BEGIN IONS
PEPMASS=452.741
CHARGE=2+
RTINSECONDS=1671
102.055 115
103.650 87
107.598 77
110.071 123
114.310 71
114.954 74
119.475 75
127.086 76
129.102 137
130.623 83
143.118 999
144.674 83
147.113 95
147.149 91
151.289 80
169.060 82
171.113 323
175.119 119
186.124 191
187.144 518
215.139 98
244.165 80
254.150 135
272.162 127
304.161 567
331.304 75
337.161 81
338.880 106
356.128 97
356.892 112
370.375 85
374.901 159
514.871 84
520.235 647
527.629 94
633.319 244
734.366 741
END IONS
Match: GITITDER (confidence 99%)
Mods: none; Calculated monoisotopic mass: 903.4662 Da; Explained intensity: 67%; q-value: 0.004; Neutral mass: 903.467 Da; Order not fixed by the main ion series: G1-I2, T5-D6
Fragment matches: {"175.119": "y1 +R", "304.161": "y2 +E", "520.235": "y4 +TD", "633.319": "y5 +I", "734.366": "y6 +T", "171.113": "b2 +GI", "272.162": "b3 +T", "254.150": "b3-18", "143.118": "a2", "244.165": "a3", "187.144": "int(IT-28)", "215.139": "int(IT)", "102.055": "imm E"}

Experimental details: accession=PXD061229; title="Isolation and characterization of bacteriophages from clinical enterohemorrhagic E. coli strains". The protease used was trypsin. The instrument was Orbitrap Fusion Lumos, and the fragmentation method was HCD.